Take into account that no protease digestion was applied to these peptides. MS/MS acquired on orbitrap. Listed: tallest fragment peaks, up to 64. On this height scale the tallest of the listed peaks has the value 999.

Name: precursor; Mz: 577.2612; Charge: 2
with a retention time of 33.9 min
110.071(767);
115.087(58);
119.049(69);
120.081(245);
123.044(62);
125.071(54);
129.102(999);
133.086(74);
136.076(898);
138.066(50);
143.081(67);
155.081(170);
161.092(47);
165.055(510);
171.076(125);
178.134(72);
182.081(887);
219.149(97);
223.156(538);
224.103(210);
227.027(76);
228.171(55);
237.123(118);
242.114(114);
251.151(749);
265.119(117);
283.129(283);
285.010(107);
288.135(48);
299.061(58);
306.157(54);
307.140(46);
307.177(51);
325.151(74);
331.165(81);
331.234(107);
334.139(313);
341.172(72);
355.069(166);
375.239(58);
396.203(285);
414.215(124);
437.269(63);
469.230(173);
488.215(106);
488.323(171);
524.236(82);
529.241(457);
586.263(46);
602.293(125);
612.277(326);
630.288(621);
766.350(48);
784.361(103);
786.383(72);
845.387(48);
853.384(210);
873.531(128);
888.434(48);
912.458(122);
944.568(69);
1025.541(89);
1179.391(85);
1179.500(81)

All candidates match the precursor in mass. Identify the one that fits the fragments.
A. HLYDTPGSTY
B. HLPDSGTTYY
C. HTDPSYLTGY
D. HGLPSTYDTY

A

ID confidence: 99%
Assigned peaks:
110.071  imm H
136.076  imm Y
155.081  int(PG)
182.081  y1
223.156  a2
224.103  int(PGS-H2O)
242.114  int(PGS)
251.151  b2
265.119  y2-H2O
283.129  y2
396.203  b3-H2O
414.215  b3
524.236  y5
529.241  b4
602.293  a5
612.277  b5-H2O
630.288  b5
766.350  b7-H2O
784.361  b7
853.384  b8-H2O